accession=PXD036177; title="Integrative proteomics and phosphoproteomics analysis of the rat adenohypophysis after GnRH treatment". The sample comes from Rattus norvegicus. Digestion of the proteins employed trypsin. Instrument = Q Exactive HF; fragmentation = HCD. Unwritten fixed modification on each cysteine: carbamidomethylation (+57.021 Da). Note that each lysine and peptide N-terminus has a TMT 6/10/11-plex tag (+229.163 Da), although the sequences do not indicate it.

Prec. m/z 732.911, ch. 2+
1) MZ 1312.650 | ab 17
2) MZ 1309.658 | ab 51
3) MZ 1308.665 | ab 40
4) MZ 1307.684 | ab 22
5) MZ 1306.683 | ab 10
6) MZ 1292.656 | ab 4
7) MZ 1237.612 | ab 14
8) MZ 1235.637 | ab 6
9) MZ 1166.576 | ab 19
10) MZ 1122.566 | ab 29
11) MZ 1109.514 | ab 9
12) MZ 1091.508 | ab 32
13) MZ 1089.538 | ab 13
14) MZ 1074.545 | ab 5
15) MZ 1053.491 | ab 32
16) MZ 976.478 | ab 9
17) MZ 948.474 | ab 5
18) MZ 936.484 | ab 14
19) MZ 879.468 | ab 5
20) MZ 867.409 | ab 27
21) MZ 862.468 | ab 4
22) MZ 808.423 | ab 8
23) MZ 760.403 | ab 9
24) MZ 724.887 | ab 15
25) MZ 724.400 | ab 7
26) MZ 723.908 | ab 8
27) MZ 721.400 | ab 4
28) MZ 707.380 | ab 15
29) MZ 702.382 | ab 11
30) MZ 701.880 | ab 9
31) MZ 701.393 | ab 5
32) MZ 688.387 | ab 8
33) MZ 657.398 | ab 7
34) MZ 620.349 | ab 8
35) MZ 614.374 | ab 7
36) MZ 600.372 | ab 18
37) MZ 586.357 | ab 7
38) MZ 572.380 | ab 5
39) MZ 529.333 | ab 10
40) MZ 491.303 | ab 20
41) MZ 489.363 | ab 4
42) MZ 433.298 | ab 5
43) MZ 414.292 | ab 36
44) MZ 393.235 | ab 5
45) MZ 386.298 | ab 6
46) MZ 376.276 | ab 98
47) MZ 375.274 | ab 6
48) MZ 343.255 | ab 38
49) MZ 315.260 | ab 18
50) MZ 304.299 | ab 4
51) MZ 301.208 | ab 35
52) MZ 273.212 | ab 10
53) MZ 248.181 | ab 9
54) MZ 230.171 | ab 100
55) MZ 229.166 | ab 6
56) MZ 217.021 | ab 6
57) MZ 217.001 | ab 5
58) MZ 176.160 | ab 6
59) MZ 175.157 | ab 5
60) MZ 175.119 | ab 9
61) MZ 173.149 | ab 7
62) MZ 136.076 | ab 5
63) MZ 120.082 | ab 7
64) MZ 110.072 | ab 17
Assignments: tag ion 230.171, a1 315.260, b1 343.255, y1 376.276, y2 491.303, b2 529.333, b3 586.357, y3 620.349, b4 657.398, y4 721.400, prec-H2O²⁺ 723.908, prec-NH3²⁺ 724.400, y5 808.423, y6 879.468, y7 936.484, b8 1089.538, y8 1122.566
Possible identities:
1) IWGASTEDK [99%]
Molecular formula: C60[13C]8H107N13[15N]2O20 | Explained intensity: 40% | Species: Rattus norvegicus
Likely co-fragmented peptide: ALWCSEDK/2 at m/z 733.89, with b2 414.292, b3 600.372, y4 707.380, b4 760.403, y5 867.409, b6 976.478, y6 1053.491, b7 1091.508, y7 1166.576